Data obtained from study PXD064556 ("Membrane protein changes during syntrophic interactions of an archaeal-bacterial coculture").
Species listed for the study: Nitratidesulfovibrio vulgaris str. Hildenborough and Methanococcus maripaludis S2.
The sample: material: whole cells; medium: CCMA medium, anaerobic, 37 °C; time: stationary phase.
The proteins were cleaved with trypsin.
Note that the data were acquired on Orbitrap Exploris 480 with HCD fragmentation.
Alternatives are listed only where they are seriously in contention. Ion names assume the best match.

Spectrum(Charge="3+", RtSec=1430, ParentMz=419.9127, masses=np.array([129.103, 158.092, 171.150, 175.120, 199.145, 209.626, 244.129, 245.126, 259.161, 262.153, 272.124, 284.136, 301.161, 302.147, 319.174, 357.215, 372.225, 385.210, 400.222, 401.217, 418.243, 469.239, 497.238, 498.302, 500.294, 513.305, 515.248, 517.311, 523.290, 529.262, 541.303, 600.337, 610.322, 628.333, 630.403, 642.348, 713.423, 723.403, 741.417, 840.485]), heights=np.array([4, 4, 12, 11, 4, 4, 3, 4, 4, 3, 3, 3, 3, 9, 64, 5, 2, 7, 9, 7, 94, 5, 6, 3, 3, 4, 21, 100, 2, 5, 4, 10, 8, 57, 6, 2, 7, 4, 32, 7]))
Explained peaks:
175.120 y(1) +R
262.153 y(2) +S
319.174 y(3) +G
418.243 y(4) +V
209.626 y(4)²⁺
517.311 y(5) +V
259.161 y(5)²⁺
244.129 b(2) +DK
400.222 b(4) +GV
515.248 b(5) +D
628.333 b(6) +L
741.417 b(7) +I
840.485 b(8) +V
158.092 y(1)-NH3
245.126 y(2)-NH3
301.161 y(3)-H2O
302.147 y(3)-NH3
401.217 y(4)-NH3
497.238 b(5)-H2O
610.322 b(6)-H2O
723.403 b(7)-H2O
372.225 a(4)
600.337 a(6)
713.423 a(7)
171.150 int. VV-CO
199.145 int. VV
272.124 int. GVD
385.210 int. GVDL
Proposed sequence: DKGVDLIVVGSR
Probability correct: 99%
Molecular formula: C54H96N16O18 | Mass error: +5.9 ppm | Bonds covered: 9 of 11 | Organism: Nitratidesulfovibrio vulgaris | Neutral mass: 1256.716 Da